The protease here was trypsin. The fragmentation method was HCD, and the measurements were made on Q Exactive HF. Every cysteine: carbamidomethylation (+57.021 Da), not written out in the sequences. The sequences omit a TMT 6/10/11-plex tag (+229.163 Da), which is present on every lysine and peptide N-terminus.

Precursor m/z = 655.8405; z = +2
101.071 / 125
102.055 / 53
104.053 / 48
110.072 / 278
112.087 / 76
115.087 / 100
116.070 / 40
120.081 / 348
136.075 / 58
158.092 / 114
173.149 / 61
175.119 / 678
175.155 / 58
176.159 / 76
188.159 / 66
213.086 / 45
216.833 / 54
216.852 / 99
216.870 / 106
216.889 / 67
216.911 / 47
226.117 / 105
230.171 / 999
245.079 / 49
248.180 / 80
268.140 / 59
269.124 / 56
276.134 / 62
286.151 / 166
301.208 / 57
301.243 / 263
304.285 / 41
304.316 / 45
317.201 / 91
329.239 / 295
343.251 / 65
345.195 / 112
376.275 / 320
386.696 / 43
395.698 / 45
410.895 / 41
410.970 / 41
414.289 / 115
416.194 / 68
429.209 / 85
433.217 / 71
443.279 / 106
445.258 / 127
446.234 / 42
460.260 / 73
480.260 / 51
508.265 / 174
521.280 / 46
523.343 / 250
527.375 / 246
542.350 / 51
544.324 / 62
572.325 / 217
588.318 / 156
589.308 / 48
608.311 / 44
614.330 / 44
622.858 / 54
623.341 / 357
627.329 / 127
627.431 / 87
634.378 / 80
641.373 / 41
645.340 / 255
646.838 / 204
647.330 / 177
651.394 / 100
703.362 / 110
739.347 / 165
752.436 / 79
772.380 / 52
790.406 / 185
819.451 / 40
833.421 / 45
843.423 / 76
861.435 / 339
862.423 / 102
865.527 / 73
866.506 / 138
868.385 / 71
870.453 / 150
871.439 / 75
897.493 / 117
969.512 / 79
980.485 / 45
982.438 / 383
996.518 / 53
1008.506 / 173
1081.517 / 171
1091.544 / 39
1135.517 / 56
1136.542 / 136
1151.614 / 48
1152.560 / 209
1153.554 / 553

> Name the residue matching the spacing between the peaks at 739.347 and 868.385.
With a residue mass of 129.043, glutamate (E) matches the gap of 129.038.

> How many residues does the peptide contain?
Peptide length = 9 residues.

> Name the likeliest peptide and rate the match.
VNEMSAFQR
Chance of being right: 0.99

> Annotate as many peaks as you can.
Imm-Q at 101.071, Imm-E at 102.055, Imm-M at 104.053, Imm-R-NH3 at 112.087, Imm-F at 120.081, y1-NH3 at 158.092, y1 at 175.119, whole tag at 230.171, y2-NH3 at 286.151, a1 at 301.243, b1 at 329.239, y3-NH3 at 433.217, b2 at 443.279, y4 at 521.280, a3 at 544.324, b3 at 572.325, y5 at 608.311, precursor-H2O^2 at 646.838, precursor-NH3^2 at 647.330, b4 at 703.362, y6 at 739.347, b5-H2O at 772.380, b5 at 790.406, b6-H2O at 843.423, b6 at 861.435, y7 at 868.385, y8 at 982.438, b7 at 1008.506, b8 at 1136.542
Probably mixed in: TEQGPQVDETQFK, charge 3, m/z 655.68; its peaks: y1 at 376.275, b2 at 460.260, y2 at 523.343, b3 at 588.318, b4 at 645.340, b6 at 870.453, b7 at 969.512, y6 at 996.518